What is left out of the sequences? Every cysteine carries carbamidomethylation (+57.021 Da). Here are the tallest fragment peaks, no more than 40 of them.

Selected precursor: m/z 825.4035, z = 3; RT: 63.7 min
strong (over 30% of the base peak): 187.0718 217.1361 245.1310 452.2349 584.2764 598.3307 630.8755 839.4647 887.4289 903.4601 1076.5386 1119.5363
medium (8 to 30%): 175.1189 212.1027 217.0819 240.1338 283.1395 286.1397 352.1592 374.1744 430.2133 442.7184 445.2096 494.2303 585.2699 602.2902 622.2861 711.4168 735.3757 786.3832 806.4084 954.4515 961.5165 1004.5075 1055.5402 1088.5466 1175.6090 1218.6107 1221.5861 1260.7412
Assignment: EGVPFANATPNASVDTPALQEM[Oxidation]AK
Confidence: 0.99
PTMs: oxidation on M22
Chemical formula: C106H168N28O38S
Monoisotopic mass: 2473.1795 Da
Explained intensity: 47%
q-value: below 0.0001
Protein: Myo-inositol-1-phosphate synthase (MXAN_0452, Q1DF51)
Organism: Myxococcus xanthus
Measured neutral mass: 2473.189 Da
Order taken from the database: E1-G2, P4-A8, P10-S13, E21-K24
Matched peaks:
494.2303: y4
622.2861: y5
735.3757: y6
806.4084: y7
903.4601: y8
452.2349: y8++
1004.5075: y9
1119.5363: y10
1218.6107: y11
187.0718: b2
286.1397: b3
786.3832: b8
887.4289: b9
839.4647: y8-CH4SO
1055.5402: y10-CH4SO
283.1395: int PNA
602.2902: int PFANAT

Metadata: Sample from Myxococcus xanthus DK 1622. The sample: strain: DK1622 derivative. The enzyme used for digestion was trypsin. Recorded on Q Exactive.